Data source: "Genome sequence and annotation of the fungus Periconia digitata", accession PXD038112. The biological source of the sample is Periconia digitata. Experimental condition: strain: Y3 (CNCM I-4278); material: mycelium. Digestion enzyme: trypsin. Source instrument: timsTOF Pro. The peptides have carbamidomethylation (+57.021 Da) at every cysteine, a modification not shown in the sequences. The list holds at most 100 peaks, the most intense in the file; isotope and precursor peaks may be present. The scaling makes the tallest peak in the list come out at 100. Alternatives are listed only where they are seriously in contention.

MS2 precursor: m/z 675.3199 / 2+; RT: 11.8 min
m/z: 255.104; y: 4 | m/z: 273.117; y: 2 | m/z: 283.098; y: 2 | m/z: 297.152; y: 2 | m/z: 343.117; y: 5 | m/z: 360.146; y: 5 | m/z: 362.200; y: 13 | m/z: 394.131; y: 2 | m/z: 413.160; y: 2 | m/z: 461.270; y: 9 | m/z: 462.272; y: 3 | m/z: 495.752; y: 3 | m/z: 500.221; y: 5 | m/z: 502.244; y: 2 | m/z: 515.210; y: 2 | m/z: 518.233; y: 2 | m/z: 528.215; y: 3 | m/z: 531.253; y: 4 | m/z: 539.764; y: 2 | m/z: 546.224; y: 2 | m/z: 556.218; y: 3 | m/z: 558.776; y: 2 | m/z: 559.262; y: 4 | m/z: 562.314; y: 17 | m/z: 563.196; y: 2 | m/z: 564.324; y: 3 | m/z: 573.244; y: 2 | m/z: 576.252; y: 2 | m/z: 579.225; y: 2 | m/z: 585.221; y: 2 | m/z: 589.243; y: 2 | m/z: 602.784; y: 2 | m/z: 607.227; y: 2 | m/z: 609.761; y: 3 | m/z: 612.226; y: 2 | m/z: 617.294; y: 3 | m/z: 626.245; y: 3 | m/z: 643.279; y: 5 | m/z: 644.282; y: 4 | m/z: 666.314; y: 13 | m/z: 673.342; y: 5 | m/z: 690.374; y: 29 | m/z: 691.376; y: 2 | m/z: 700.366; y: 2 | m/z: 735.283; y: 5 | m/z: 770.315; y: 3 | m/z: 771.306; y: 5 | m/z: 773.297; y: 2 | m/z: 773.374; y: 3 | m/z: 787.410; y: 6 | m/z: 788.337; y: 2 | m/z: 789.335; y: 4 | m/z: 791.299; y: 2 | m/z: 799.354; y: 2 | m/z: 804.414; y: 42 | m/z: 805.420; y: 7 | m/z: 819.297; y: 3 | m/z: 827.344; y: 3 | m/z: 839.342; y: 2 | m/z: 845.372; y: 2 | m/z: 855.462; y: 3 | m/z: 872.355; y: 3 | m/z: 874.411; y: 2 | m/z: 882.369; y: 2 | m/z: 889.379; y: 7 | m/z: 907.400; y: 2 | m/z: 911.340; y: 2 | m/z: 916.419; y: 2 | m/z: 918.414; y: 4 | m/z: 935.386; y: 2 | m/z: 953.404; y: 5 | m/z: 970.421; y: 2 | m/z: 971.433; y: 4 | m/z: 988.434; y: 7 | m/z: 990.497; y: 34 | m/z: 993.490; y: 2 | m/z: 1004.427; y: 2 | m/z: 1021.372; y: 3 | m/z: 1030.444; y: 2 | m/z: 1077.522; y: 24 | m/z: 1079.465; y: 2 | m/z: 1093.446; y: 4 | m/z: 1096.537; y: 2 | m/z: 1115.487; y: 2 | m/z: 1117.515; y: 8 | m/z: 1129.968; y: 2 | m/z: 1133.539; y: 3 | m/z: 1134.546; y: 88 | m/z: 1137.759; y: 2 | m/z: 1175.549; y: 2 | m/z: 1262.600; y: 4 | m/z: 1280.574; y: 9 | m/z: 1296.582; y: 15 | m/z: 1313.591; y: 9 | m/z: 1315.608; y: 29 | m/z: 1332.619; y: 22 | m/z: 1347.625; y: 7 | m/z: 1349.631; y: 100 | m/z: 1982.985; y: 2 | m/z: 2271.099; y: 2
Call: SQGSWNQTVGSAK
Probability correct: 0.99
Modifications: none
Formula: C56H88N18O21
Theoretical neutral mass: 1348.6371 Da
Mass error: -8.8 ppm
Backbone bonds with an ion: 9 of 12
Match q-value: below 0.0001
From protein: CsbD-like domain-containing protein (PDIGIT_LOCUS5867, A0A9W4UBF5)
Residues: 88-100
Organism: Periconia digitata
Neutral mass: 1348.625 Da
Residues whose order the peaks leave open: G10-K13
Fragment matches:
y4	362.200
y5	461.270
y6	562.314
y7	690.374
y8	804.414
y9	990.497
y9^2	495.752
y10	1077.522
y11	1134.546
y12	1262.600
b3	273.117
b4	360.146
b5	546.224
b7	788.337
b8	889.379
b9	988.434
y7-NH3	673.342
y11-NH3	1117.515
y11-H2O^2	558.776
y11-NH3^2	559.262
b3-H2O	255.104
b4-NH3	343.117
b5-H2O	528.215
b7-H2O	770.315
b7-NH3	771.306
b8-NH3	872.355
b9-H2O	970.421
b9-NH3	971.433
b11-NH3	1115.487
a5	518.233
prec-H2O^2	666.314
prec	1349.631
y5 13C	462.272
y7 13C	691.376
y8 13C	805.420